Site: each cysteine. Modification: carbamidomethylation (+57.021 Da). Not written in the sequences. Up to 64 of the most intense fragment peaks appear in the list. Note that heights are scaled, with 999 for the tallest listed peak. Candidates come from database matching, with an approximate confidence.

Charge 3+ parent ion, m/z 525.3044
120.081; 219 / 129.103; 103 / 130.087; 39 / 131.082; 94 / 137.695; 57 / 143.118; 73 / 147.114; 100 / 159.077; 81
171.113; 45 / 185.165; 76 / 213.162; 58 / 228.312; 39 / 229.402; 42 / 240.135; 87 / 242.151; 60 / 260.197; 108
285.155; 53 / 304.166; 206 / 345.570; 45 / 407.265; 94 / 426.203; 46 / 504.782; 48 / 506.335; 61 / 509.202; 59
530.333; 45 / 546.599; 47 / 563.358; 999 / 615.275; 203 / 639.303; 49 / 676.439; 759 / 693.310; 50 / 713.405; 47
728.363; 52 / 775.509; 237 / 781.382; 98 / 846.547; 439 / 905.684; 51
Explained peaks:
120.081 imm F
129.103 y1-H2O
130.087 y1-NH3
131.082 a2
143.118 internal-GL-CO
147.114 y1
159.077 b2
171.113 internal-GL
185.165 internal-VI-CO
213.162 internal-VI
240.135 b3-H2O
242.151 internal-GLA
260.197 y2
285.155 internal-NGL
304.166 internal-GVF
407.265 y3
426.203 b5-H2O
506.335 y4
563.358 y5
615.275 b7
676.439 y6
728.363 b8
775.509 y7
781.382 b9-H2O
846.547 y8
Top hit: ASVGENGLAVIGVFLK 99%
Modified residues: none | Precursor mass error: +2.4 ppm | Share of listed intensity explained: 88% | From protein: Carbonic anhydrase 5A, mitochondrial (Ca5a, P23589) | Location: 164-179 | Precursor neutral mass: 1572.891 Da | Order taken from the database: A1-S2, V3-G7

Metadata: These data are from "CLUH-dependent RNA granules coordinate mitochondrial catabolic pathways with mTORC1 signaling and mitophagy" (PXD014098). The sample was prepared from Mus musculus. Sample conditions: material: primary hepatocytes; genotype: liver-specific Cluh knockout. The digestion used trypsin. These are HCD spectra acquired on Q Exactive.